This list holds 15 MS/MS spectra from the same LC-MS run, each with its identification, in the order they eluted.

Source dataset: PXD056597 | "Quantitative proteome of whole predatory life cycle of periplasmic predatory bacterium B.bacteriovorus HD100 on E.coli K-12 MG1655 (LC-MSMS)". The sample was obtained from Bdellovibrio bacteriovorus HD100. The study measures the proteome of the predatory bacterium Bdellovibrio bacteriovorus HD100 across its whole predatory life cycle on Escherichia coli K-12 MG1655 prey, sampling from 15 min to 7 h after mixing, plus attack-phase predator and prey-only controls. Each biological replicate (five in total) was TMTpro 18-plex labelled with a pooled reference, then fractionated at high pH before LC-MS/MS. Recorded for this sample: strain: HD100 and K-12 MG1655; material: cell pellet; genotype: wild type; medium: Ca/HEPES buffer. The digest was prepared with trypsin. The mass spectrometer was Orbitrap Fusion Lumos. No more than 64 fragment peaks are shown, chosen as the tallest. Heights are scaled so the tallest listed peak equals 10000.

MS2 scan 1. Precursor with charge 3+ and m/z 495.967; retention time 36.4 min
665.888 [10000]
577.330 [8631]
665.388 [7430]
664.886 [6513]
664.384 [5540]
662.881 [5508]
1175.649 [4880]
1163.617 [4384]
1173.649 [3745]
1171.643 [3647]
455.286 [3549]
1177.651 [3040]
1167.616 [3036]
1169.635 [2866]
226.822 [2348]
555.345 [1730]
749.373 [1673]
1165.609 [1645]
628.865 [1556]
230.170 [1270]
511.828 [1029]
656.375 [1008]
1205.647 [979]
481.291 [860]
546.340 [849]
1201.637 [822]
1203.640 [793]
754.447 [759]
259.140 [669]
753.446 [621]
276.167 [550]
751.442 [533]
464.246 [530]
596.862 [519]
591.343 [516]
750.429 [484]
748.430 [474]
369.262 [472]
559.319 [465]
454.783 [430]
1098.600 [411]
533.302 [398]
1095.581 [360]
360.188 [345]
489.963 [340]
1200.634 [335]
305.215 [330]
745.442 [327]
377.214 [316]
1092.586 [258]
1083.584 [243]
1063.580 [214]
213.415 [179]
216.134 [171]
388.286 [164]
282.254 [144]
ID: (tmtpro)-K(tmtpro)GDLSTTR
Estimated probability: 0.99
Alternative assignments: none
Neutral mass: 1484.879 Da
Peaks accounted for: y5 (577.33), b3 2+ (455.29), b5 2+ (555.35), y7 (749.37), b4 2+ (511.83), b5-H2O 2+ (546.34), y2-NH3 (259.14), y2 (276.17), y4 (464.25), b6-H2O 2+ (596.86), b1 2+ (369.26), y5-H2O (559.32), y3-NH3 (360.19), p-H2O 3+ (489.96), tag ion (305.22), y3 (377.21)

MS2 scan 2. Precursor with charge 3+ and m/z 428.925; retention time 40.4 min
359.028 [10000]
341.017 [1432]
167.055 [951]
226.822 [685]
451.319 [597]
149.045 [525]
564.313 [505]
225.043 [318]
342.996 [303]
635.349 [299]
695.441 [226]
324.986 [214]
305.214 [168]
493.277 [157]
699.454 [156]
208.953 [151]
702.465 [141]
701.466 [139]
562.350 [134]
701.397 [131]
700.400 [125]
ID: (tmtpro)-GMAAAQK(tmtpro)
Estimated probability: 0.90
Alternative assignments: none
Neutral mass: 1283.753 Da
Peaks accounted for: y1 (451.32), b3 (564.31), b4 (635.35), tag ion (305.21), b2 (493.28), y2-NH3 (562.35)

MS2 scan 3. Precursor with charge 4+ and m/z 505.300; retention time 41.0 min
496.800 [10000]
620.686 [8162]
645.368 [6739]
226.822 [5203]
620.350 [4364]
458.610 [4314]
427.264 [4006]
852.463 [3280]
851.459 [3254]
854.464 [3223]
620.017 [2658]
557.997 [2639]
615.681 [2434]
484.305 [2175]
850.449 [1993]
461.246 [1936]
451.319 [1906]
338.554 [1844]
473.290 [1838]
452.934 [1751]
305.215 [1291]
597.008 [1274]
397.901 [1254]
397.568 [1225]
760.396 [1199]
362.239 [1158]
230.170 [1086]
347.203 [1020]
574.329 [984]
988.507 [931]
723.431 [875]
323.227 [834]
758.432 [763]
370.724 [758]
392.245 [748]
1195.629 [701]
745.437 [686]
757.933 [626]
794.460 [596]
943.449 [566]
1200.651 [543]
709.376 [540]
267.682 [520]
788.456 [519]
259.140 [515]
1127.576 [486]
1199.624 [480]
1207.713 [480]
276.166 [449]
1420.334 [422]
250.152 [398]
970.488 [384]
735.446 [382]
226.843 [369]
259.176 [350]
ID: (tmtpro)-K(tmtpro)HRVEDALNATR
Estimated probability: 0.99
Alternative assignments: none
Neutral mass: 2017.171 Da
Peaks accounted for: y6 (645.37), b6 3+ (458.61), b9 3+ (558.00), y4 (461.25), tag ion (305.22), y7 (760.40), y3 (347.20), y5 (574.33), y9 (988.51), y2-NH3 (259.14), y10-NH3 (1127.58), y2 (276.17), y9-H2O (970.49)

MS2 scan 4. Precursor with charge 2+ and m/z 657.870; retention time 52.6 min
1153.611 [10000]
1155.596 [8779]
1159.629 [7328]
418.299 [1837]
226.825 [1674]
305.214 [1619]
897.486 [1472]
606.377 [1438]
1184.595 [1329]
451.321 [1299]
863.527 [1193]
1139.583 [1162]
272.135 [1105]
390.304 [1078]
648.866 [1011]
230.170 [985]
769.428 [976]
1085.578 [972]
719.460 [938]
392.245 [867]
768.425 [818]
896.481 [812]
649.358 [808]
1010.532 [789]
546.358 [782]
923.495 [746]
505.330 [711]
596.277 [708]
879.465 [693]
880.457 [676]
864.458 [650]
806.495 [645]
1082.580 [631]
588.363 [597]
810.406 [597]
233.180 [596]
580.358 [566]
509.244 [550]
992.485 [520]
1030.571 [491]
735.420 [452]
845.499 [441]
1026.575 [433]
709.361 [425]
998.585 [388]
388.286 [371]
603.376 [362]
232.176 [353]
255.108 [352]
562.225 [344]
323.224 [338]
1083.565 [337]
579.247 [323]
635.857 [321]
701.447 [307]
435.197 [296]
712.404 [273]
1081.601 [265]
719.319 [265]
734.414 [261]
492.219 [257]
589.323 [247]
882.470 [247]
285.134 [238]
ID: (tmtpro)-SLTISGYNR
Estimated probability: 0.99
Alternative assignments: none
Neutral mass: 1313.725 Da
Peaks accounted for: tag ion (305.21), b3 (606.38), y2-NH3 (272.14), p-H2O 2+ (648.87), b4 (719.46), b1 (392.25), p-NH3 2+ (649.36), y8 (923.50), b2 (505.33), y5 (596.28), b5 (806.50), b3-H2O (588.36), y7 (810.41), y4 (509.24), b6-H2O (845.50), b7 (1026.58), y6 (709.36), a7 (998.59), y5-NH3 (579.25), b4-H2O (701.45), y3-NH3 (435.20), y4-NH3 (492.22)

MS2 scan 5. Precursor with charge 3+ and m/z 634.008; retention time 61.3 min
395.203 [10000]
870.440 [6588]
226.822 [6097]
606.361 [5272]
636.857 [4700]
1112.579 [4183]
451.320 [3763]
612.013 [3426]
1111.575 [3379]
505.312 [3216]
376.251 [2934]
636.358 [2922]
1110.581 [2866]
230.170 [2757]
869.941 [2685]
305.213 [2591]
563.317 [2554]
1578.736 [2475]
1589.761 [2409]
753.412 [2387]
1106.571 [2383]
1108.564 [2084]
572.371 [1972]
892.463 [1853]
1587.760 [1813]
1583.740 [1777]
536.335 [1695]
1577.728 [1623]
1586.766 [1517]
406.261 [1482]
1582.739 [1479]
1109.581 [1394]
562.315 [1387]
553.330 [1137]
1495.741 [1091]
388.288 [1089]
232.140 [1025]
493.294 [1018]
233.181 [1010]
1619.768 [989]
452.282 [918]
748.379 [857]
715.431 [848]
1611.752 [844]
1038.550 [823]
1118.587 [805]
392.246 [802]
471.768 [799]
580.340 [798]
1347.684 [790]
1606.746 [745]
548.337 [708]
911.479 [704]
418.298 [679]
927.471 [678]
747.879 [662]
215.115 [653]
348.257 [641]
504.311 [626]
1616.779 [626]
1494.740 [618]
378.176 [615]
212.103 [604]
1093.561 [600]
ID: (tmtpro)-TFFEEK(tmtpro)DYGR
Estimated probability: 0.99
Alternative assignments: none
Neutral mass: 1899.002 Da
Peaks accounted for: y3 (395.20), tag ion (305.21), b7 2+ (753.41), b1 (406.26), b2 (553.33), y9 13C (1495.74), y2 (232.14), y9 2+ 13C (748.38), y5 2+ (471.77), y8 (1347.68), y9 2+ (747.88), y2-NH3 (215.12), y9 (1494.74), y3-NH3 (378.18)

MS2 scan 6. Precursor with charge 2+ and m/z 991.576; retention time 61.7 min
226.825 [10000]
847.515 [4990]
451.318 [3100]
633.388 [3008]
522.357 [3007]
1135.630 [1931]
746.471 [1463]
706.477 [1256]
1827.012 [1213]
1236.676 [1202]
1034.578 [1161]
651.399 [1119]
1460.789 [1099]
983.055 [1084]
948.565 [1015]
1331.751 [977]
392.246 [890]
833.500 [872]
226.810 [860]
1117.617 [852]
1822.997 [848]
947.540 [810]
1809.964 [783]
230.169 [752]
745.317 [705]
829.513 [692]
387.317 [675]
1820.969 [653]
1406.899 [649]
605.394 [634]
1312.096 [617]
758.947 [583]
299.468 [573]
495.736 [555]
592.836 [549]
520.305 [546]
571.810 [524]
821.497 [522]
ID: (tmtpro)-SAGLLSNSTPVEAK(tmtpro)
Estimated probability: 0.99
Alternative assignments: none
Neutral mass: 1981.137 Da
Peaks accounted for: y5 (847.52), y1 (451.32), b4 (633.39), y2 (522.36), b9 (1135.63), b5 (746.47), y9 (1236.68), b8 (1034.58), y3 (651.40), b12 (1460.79), p-NH3 2+ (983.06), y6 (948.57), b11 (1331.75), b1 (392.25), b6 (833.50), b9-H2O (1117.62), b7 (947.54), y5-H2O (829.51), a4 (605.39), b3 (520.31)

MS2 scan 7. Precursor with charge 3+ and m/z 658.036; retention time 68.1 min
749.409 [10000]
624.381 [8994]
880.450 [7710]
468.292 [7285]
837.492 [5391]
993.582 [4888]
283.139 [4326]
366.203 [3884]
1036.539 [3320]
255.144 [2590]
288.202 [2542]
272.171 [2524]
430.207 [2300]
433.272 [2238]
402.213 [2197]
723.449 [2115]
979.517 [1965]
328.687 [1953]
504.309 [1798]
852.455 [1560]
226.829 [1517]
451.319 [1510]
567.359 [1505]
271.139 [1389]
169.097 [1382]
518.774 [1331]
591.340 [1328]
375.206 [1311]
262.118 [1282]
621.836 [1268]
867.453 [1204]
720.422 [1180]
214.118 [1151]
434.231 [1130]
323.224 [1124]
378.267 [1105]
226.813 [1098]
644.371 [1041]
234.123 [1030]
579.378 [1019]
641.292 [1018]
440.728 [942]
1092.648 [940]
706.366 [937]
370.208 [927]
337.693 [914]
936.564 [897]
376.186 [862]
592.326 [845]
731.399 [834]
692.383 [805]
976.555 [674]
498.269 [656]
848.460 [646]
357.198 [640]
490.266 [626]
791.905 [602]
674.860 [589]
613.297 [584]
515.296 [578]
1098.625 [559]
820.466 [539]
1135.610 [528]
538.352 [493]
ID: (tmtpro)-QASTGMVGVNVGVPVPR
Estimated probability: 0.99
Alternative assignments: none
Neutral mass: 1971.086 Da
Peaks accounted for: b5 (749.41), y6 (624.38), b6 (880.45), y4 (468.29), y8 (837.49), y10 (993.58), b8 (1036.54), y2-NH3 (255.14), y2 (272.17), b1 (433.27), y7 (723.45), b7 (979.52), b2 (504.31), a6 (852.46), y5 (567.36), GVN internal (271.14), b3 (591.34), VN internal (214.12), y11 (1092.65), VGVN internal (370.21), y9 (936.56), b5-H2O (731.40), b4 (692.38), y10-NH3 (976.56), y15 3+ (490.27), y8-NH3 (820.47), b9 (1135.61)

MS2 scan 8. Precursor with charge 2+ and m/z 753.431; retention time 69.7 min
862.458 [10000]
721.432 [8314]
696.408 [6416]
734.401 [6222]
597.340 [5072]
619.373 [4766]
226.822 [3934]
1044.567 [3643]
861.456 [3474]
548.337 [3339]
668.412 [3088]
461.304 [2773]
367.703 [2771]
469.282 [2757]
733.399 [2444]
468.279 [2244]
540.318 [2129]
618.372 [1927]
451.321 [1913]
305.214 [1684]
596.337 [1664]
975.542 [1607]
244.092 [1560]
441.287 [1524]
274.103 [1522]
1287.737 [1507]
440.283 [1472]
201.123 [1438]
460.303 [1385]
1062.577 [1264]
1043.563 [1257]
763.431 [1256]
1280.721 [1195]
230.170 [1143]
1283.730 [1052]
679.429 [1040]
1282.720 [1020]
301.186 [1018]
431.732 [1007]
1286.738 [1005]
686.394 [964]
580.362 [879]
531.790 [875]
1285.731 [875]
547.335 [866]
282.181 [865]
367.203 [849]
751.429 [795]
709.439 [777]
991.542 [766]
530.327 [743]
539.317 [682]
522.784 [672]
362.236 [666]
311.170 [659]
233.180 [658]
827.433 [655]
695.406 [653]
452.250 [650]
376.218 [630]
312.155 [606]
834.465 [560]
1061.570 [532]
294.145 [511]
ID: (tmtpro)-M(ox)LFDVEK(tmtpro)
Estimated probability: 0.90
Alternative assignments: none
Neutral mass: 1504.847 Da
Peaks accounted for: p-CH4SO 2+ (721.43), y1 (451.32), tag ion (305.21), b4-CH4SO (763.43), y3 (679.43), y2 (580.36), b6-CH4SO (991.54), b4 (827.43), b1 (452.25)

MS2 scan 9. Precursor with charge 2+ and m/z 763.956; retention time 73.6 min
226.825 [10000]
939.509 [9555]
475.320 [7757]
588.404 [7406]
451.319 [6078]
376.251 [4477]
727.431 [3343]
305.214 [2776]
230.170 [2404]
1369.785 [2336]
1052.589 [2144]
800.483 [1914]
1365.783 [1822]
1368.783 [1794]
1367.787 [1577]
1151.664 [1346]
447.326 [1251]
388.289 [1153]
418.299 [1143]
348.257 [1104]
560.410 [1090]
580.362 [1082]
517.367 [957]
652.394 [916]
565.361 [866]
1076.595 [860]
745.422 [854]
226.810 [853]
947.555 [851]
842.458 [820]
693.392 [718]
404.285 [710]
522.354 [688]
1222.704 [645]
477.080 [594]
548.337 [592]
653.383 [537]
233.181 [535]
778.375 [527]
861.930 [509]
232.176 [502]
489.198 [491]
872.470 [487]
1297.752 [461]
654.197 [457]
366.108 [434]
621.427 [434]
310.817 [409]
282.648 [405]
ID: (tmtpro)-AVLPDFEK(tmtpro)
Estimated probability: 0.99
Alternative assignments: none
Neutral mass: 1525.897 Da
Peaks accounted for: y5 (939.51), b2 (475.32), b3 (588.40), y1 (451.32), b1 (376.25), y3 (727.43), tag ion (305.21), y6 (1052.59), b5 (800.48), y7 (1151.66), a2 (447.33), a1 (348.26), a3 (560.41), y2 (580.36), b7 (1076.60), b6 (947.56), y4 (842.46), PDFE internal (489.20)

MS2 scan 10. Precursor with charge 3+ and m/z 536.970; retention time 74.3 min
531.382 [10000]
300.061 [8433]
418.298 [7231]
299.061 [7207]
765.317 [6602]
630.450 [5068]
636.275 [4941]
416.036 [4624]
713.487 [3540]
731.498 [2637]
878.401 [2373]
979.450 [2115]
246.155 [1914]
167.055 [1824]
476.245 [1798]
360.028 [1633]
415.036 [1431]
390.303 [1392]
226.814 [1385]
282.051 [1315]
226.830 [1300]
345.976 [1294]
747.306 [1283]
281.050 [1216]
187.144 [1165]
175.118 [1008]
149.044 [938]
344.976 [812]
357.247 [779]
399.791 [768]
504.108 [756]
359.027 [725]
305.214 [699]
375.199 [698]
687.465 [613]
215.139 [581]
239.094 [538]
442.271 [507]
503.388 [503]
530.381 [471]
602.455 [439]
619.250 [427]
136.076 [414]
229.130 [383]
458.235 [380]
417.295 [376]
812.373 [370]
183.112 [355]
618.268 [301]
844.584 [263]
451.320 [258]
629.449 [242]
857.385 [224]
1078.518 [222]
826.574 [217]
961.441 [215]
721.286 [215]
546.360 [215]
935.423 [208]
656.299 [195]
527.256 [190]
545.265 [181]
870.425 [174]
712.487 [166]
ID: (tmtpro)-IIVTLEC(cam)TEAR
Estimated probability: 0.99
Alternative assignments: none
Neutral mass: 1607.888 Da
Peaks accounted for: b2 (531.38), b1 (418.30), y6 (765.32), b3 (630.45), y5 (636.28), b4-H2O (713.49), b4 (731.50), y7 (878.40), y8 (979.45), y2 (246.16), y4 (476.25), a1 (390.30), y6-H2O (747.31), TL-CO internal (187.14), y1 (175.12), tag ion (305.21), y3 (375.20), TL internal (215.14), a2 (503.39), a3 (602.46), y5-NH3 (619.25), y2-NH3 (229.13), y4-H2O (458.24), y5-H2O (618.27), b5 (844.58), y9 (1078.52), b5-H2O (826.57), y8-H2O (961.44)

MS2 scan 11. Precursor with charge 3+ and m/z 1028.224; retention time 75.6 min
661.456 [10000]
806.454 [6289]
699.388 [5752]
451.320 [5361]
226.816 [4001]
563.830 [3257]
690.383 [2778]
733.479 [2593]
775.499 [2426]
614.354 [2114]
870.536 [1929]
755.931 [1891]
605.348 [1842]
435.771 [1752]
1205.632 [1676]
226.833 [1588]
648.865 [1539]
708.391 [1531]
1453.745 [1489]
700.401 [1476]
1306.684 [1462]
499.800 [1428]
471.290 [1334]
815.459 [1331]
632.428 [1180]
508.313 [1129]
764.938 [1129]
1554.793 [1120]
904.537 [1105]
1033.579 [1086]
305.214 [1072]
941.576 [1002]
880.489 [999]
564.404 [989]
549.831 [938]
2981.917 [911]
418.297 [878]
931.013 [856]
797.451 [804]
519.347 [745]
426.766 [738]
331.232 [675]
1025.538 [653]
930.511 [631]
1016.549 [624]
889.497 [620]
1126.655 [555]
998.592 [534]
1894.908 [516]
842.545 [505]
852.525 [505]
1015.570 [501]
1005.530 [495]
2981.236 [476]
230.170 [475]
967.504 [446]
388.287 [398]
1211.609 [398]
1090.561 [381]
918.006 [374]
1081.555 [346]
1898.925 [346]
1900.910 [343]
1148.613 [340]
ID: (tmtpro)-LTLTHAGQTSTLTFTGDEENPLK(tmtpro)
Estimated probability: 0.99
Alternative assignments: none
Neutral mass: 3081.650 Da
Peaks accounted for: y3 (661.46), b13-H2O 2+ (806.45), b11-H2O 2+ (699.39), y1 (451.32), b8 2+ (563.83), b4 (733.48), y4 (775.50), b9 2+ (614.35), b5 (870.54), b12-H2O 2+ (755.93), b9-H2O 2+ (605.35), b5 2+ (435.77), y8 (1205.63), b10-H2O 2+ (648.87), b11 2+ (708.39), y10 (1453.75), y9 (1306.68), b7 2+ (499.80), b6 2+ (471.29), b13 2+ (815.46), b3 (632.43), b12 2+ (764.94), y11 (1554.79), y5 (904.54), y6 (1033.58), tag ion (305.21), b6 (941.58), b14-NH3 2+ (880.49), y2 (564.40), b1 (418.30), b15-NH3 2+ (931.01), b2 (519.35), b5-H2O 2+ (426.77), y3 2+ (331.23), b17 2+ (1025.54), b15-H2O 2+ (930.51), y6-NH3 (1016.55), b8 (1126.66), b7 (998.59), a5 (842.55), b5-H2O (852.53), y6-H2O (1015.57), b20 2+ (1211.61), b18-NH3 2+ (1081.56), y7 (1148.61)

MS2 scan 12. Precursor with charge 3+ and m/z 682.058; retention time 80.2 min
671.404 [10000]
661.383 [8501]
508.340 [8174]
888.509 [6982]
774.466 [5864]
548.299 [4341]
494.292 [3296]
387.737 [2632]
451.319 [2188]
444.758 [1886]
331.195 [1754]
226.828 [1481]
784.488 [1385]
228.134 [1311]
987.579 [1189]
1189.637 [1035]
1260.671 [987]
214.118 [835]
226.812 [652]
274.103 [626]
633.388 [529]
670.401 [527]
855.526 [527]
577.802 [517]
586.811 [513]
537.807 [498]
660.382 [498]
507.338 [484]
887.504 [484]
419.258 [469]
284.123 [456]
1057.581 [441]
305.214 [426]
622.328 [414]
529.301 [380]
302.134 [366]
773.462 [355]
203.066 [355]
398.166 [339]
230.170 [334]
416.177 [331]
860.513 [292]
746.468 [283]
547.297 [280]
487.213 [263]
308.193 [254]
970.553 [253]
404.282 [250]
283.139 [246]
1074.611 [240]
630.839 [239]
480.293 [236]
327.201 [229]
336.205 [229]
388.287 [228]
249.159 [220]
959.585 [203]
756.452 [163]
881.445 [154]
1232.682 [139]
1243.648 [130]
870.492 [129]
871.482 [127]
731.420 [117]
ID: (tmtpro)-NEILNVSDAIYGK(tmtpro)
Estimated probability: 0.99
Alternative assignments: none
Neutral mass: 2043.152 Da
Peaks accounted for: y3 (671.40), b3 (661.38), y2 (508.34), b5 (888.51), b4 (774.47), b2 (548.30), y1 (451.32), y4 (784.49), LN internal (228.13), b6 (987.58), b8 (1189.64), b9 (1260.67), NV internal (214.12), SDA internal (274.10), a3 (633.39), y5 (855.53), b1 (419.26), VSD-H2O internal (284.12), y7 (1057.58), tag ion (305.21), VSD internal (302.13), SD internal (203.07), NVSD internal (416.18), a5 (860.51), a4 (746.47), y6 (970.55), b7 (1074.61), LNV internal (327.20), y3 2+ (336.21), a6 (959.59), b4-H2O (756.45), a9 (1232.68), b9-NH3 (1243.65), b5-H2O (870.49), b5-NH3 (871.48)

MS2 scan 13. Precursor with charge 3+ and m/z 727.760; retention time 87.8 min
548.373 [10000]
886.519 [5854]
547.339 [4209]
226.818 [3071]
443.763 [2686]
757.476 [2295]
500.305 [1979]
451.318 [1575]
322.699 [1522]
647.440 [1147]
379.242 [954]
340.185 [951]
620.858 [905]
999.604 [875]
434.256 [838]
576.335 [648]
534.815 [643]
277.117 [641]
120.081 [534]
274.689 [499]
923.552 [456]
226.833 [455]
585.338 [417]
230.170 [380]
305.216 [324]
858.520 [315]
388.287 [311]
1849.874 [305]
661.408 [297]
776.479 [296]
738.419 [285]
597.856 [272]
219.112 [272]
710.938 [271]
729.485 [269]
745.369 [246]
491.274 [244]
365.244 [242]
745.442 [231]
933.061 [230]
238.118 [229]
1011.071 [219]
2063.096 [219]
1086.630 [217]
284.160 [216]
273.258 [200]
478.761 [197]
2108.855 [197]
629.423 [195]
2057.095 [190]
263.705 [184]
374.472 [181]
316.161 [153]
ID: (tmtpro)-EIPIEISTAFEVPK(tmtpro)
Estimated probability: 0.99
Alternative assignments: none
Neutral mass: 2180.258 Da
Peaks accounted for: y2 (548.37), b5 (886.52), b2 (547.34), b4 (757.48), y1 (451.32), y3 (647.44), PIE internal (340.19), b6 (999.60), b1 (434.26), FE internal (277.12), Imm-F (120.08), y2 2+ (274.69), y5 (923.55), tag ion (305.22), a5 (858.52), y4 (776.48), AF internal (219.11), a4 (729.49), b7 (1086.63)

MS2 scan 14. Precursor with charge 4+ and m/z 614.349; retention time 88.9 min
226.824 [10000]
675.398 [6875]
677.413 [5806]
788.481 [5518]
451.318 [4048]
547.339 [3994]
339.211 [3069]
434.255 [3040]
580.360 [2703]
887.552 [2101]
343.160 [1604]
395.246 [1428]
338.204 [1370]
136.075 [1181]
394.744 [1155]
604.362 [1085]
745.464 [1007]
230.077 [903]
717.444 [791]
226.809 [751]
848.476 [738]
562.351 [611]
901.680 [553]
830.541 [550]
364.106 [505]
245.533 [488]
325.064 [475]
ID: (tmtpro)-EIQLVLNDLTYGNPEK(tmtpro)
Estimated probability: 0.99
Alternative assignments: none
Neutral mass: 2453.367 Da
Peaks accounted for: b3 (675.40), y3 (677.41), b4 (788.48), y1 (451.32), b2 (547.34), y3 2+ (339.21), b1 (434.26), y2 (580.36), b5 (887.55), LND internal (343.16), Imm-Y (136.08), ND internal (230.08), y5 (848.48), y2-H2O (562.35)

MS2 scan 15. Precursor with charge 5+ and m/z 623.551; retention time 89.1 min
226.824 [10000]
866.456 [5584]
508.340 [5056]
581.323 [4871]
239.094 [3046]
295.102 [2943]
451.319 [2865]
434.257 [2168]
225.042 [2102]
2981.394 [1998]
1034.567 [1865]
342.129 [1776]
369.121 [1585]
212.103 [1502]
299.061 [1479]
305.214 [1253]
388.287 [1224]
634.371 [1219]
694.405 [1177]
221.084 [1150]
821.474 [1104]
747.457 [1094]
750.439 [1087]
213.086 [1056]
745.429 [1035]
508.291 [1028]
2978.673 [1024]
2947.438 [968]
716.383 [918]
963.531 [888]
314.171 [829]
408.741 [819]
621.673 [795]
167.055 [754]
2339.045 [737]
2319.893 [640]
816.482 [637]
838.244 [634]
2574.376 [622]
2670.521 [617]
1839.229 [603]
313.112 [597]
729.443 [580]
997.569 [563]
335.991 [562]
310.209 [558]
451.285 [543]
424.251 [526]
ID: (tmtpro)-EFIGDPDEVK(tmtpro)AAIEAVANQGK(tmtpro)
Estimated probability: 0.90
Alternative assignments: none
Neutral mass: 3112.719 Da
Peaks accounted for: b5 (866.46), y2 (508.34), b2 (581.32), y1 (451.32), b1 (434.26), PDE internal (342.13), tag ion (305.21), b3 (694.41), y5 (821.47), y4 (750.44), AIE internal (314.17), b13 2+ (997.57)